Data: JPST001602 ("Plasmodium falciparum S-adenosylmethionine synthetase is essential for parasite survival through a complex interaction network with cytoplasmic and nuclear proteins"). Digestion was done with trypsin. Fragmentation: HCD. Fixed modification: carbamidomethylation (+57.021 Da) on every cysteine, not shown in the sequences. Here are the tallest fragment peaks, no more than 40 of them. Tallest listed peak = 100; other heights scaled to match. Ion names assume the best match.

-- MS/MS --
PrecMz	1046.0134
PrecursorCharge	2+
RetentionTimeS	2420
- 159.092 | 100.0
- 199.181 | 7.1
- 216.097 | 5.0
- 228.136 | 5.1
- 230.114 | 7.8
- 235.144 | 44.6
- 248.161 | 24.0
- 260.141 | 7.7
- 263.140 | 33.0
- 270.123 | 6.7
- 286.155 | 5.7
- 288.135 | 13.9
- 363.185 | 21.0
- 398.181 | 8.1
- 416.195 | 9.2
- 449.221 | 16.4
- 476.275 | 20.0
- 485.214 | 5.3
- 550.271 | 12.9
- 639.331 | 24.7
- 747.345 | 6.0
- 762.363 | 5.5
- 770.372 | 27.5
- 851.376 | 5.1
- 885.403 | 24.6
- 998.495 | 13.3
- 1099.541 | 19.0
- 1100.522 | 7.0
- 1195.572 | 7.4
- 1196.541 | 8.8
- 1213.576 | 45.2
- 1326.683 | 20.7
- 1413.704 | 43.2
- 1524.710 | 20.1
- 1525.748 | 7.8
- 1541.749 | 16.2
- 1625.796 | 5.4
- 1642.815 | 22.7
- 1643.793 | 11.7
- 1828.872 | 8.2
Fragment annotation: 159.092 -> Imm-W | 216.097 -> int(QS) | 228.136 -> int(IN) | 230.114 -> int(TQ) | 235.144 -> a2 | 248.161 -> y2 | 260.141 -> int(WT-CO) | 263.140 -> b2 | 270.123 -> int(WT-H2O) | 286.155 -> int(VW) | 288.135 -> int(WT) | 363.185 -> y3 | 398.181 -> int(WTQ-H2O) | 416.195 -> int(WTQ) | 449.221 -> b3 | 476.275 -> y4 | 550.271 -> b4 | 639.331 -> y5 | 747.345 -> b6-H2O | 762.363 -> y13-H2O²⁺ | 770.372 -> y6 | 885.403 -> y7 | 998.495 -> y8 | 1099.541 -> y9 | 1195.572 -> y10-H2O | 1196.541 -> y10-NH3 | 1213.576 -> y10 | 1326.683 -> y11 | 1413.704 -> y12 | 1524.710 -> y13-NH3 | 1541.749 -> y13 | 1625.796 -> y14-NH3 | 1642.815 -> y14 | 1828.872 -> y15
Suggested sequence: YVWTQSINTLDMYIDTK (prob. 0.99)
Mods: none | Calculated monoisotopic mass: 2090.0030 Da | Precursor mass error: +4.4 ppm | Share of listed intensity explained: 94% | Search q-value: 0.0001 | Measured neutral mass: 2090.012 Da